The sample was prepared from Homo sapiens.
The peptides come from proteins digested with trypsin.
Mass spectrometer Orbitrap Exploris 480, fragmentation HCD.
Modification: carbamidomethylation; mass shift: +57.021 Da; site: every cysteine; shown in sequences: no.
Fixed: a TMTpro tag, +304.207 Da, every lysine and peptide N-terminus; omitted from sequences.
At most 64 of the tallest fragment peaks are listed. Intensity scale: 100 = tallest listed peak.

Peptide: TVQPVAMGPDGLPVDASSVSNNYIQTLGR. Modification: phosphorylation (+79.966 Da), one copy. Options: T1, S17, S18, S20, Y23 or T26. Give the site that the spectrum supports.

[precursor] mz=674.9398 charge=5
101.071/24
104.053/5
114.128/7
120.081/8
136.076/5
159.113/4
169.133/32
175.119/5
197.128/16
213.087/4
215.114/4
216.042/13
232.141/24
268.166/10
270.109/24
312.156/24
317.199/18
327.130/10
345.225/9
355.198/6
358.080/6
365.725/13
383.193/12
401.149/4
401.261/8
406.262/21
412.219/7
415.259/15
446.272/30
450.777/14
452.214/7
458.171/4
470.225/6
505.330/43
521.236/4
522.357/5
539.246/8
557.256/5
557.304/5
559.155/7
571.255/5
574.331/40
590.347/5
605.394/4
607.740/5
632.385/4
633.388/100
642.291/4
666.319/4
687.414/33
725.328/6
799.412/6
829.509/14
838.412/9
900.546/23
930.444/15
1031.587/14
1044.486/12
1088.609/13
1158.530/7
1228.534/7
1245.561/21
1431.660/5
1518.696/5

Result: site Y23, TVQPVAMGPDGLPVDASSVSNNY[+79.9663]IQTLGR. With the modification on Y23 there is a fit to y7+ at 930.444, y8+ at 1044.486 and y9+ at 1158.530; with it on S20 there is not. y4+ at 446.272, y5+ at 574.331 and y6+ at 687.414 will fit Y23 but will not fit T26. The evidence from y7+ at 930.444, y8+ at 1044.486 and y10+ at 1245.561 fits Y23 and not S18.

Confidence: confident
Annotation:
imm(Q)	101.071
imm(M)	104.053
imm(Y)	136.076
internal-PV-CO	169.133
y1+	175.119
internal-PV	197.128
internal-PD	213.087
y2-NH3+	215.114
imm(Y(ph))	216.042
y2+	232.141
internal-PVA	268.166
internal-GPD	270.109
internal-PVD	312.156
internal-GPDG	327.130
y3+	345.225
internal-NY[+79.9663]	358.080
internal-PDGL	383.193
internal-MGPD	401.149
b1+	406.262
y4+	446.272
internal-PVDAS	470.225
b2+	505.330
internal-PVDASS	557.256
y5-NH3+	557.304
internal-SNNY[+79.9663]	559.155
y9-NH3++	571.255
y5+	574.331
a3+	605.394
b3+	633.388
y6+	687.414
b5+	829.509
b6+	900.546
y7+	930.444
b7+	1031.587
y8+	1044.486
b8+	1088.609
y9+	1158.530
y10-NH3+	1228.534
y10+	1245.561
y12+	1431.660
y13+	1518.696